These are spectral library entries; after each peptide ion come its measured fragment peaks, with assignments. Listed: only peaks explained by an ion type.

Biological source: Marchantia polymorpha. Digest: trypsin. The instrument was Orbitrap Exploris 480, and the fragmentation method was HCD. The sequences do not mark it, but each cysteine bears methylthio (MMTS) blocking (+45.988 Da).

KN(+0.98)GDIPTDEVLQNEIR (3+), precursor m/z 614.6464
175.119 ... 35 <y1>;
242.149 ... 6 <int(LQ)>;
245.076 ... 14 <int(DE)>;
288.083 ... 8 <int(N(+0.98)GD)>;
288.203 ... 23 <y2>;
296.123 ... 11 <int(PTD-H2O)>;
314.133 ... 14 <int(PTD)>;
321.171 ... 6 <y5-H2O^2>;
398.165 ... 5 <b4-H2O>;
401.166 ... 6 <int(N(+0.98)GDI)>;
416.176 ... 10 <b4>;
417.246 ... 8 <y3>;
443.177 ... 14 <int(PTDE)>;
477.213 ... 5 <b9-H2O^2>;
501.267 ... 8 <a5>;
511.248 ... 6 <b5-H2O>;
529.260 ... 58 <b5>;
531.288 ... 49 <y4>;
542.245 ... 8 <int(PTDEV)>;
641.334 ... 9 <y5-H2O>;
642.320 ... 21 <y5-NH3>;
659.346 ... 79 <y5>;
709.349 ... 5 <b7-H2O>;
727.359 ... 8 <b7>;
755.401 ... 6 <y6-NH3>;
772.430 ... 100 <y6>;
842.388 ... 27 <b8>;
871.499 ... 20 <y7>;
971.429 ... 48 <b9>;
1000.540 ... 6 <y8>;
1070.499 ... 25 <b10>;
1115.571 ... 10 <y9>;
1216.618 ... 5 <y10>
Certainty: 0.95

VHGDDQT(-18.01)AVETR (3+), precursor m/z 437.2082
145.061 ... 12 <int(GD-CO)>;
158.092 ... 11 <y1-NH3>;
173.055 ... 15 <int(GD)>;
175.119 ... 37 <y1>;
195.088 ... 10 <int(HG)>;
209.139 ... 18 <a2>;
237.134 ... 48 <b2>;
259.140 ... 11 <y2-NH3>;
276.166 ... 98 <y2>;
288.082 ... 6 <int(GDD)>;
310.113 ... 5 <int(HGD)>;
317.632 ... 10 <b6-H2O^2>;
384.703 ... 9 <y7-H2O^2>;
387.198 ... 19 <y3-H2O>;
405.208 ... 100 <y3>;
409.184 ... 6 <b4>;
425.141 ... 17 <int(HGDD)>;
504.277 ... 86 <y4>;
524.210 ... 12 <b5>;
575.312 ... 22 <y5>;
605.776 ... 6 <y11^2>;
606.275 ... 6 <y11^2 isotope>;
624.268 ... 5 <a6>;
652.268 ... 9 <b6>;
658.354 ... 9 <y6>;
769.385 ... 10 <y7-NH3>;
786.409 ... 8 <y7>
Certainty: 0.90

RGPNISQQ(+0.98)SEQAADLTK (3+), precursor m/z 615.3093
129.102 ... 11 <y1-H2O>;
130.086 ... 9 <y1-NH3>;
147.113 ... 18 <y1>;
189.087 ... 11 <int(Q(+0.98)S-CO)>;
198.087 ... 8 <int(SQ-H2O)>;
199.071 ... 17 <int(Q(+0.98)S-H2O)>;
216.097 ... 21 <int(SQ)>;
217.082 ... 16 <int(Q(+0.98)S)>;
230.150 ... 5 <y2-H2O>;
248.160 ... 36 <y2>;
258.108 ... 27 <int(QQ(+0.98))>;
269.658 ... 8 <b5^2>;
304.169 ... 30 <b6-H2O^2>;
313.173 ... 14 <b6^2>;
327.130 ... 7 <int(SQQ(+0.98)-H2O)>;
345.140 ... 17 <int(SQQ(+0.98))>;
361.244 ... 24 <y3>;
364.700 ... 13 <y7-H2O^2>;
368.197 ... 7 <b7-H2O^2>;
386.167 ... 6 <int(QAAD)>;
425.225 ... 100 <b4>;
433.212 ... 6 <b8-NH3^2>;
441.725 ... 8 <b8^2>;
476.271 ... 24 <y4>;
510.314 ... 57 <a5>;
538.309 ... 90 <b5>;
547.308 ... 45 <y5>;
597.346 ... 16 <a6>;
607.330 ... 41 <b6-H2O>;
618.345 ... 73 <y6>;
625.341 ... 56 <b6>;
725.404 ... 20 <a7>;
728.393 ... 14 <y7-H2O>;
729.378 ... 37 <y7-NH3>;
746.404 ... 38 <y7>;
753.399 ... 62 <b7>;
854.446 ... 17 <a8>;
857.433 ... 11 <y8-H2O>;
865.416 ... 7 <b8-NH3>;
875.446 ... 27 <y8>;
882.441 ... 46 <b8>;
941.481 ... 7 <a9>;
944.465 ... 6 <y9-H2O>;
951.463 ... 14 <b9-H2O>;
962.477 ... 48 <y9>;
969.474 ... 18 <b9>;
1070.525 ... 9 <a10>;
1073.512 ... 10 <y10-H2O>;
1074.500 ... 5 <y10-NH3>;
1091.521 ... 23 <y10>;
1098.516 ... 20 <b10>;
1202.551 ... 7 <y11-NH3>
Certainty: 0.99